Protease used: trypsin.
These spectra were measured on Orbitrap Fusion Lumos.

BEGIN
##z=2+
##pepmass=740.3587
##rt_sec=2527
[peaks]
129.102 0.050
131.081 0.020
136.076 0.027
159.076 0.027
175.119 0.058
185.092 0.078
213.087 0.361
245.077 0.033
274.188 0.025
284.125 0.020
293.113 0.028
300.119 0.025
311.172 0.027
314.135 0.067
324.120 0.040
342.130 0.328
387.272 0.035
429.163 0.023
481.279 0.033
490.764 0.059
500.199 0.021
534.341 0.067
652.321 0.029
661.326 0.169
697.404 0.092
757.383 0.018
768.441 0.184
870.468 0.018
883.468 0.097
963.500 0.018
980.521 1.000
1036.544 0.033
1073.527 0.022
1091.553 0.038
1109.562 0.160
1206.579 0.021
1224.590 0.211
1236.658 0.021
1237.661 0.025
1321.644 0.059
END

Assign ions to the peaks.
131.081 is a2, 136.076 is imm. Y, 159.076 is b2, 175.119 is y1, 185.092 is internal SP, 213.087 is internal PD, 245.077 is internal DE, 274.188 is y2, 284.125 is internal PDA, 300.119 is internal SPD, 324.120 is internal PDE-H2O, 342.130 is internal PDE, 387.272 is y3, 429.163 is internal SPDE, 490.764 is y8++, 500.199 is b5, 534.341 is y4, 652.321 is y11-H2O++, 661.326 is y11++, 697.404 is y5, 768.441 is y6, 883.468 is y7, 963.500 is y8-NH3, 980.521 is y8, 1091.553 is y9-H2O, 1109.562 is y9, 1206.579 is y10-H2O, 1224.590 is y10, 1321.644 is y11

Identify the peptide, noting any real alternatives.
ASPDEPDAYFLVR
Certainty: 0.99
Likely interfering peptide: AKVESAGNLLSIADNLSNFKK/3 at m/z 740.41, with 757.383 is b8, 870.468 is b9, 1036.544 is y9, 1236.658 is y11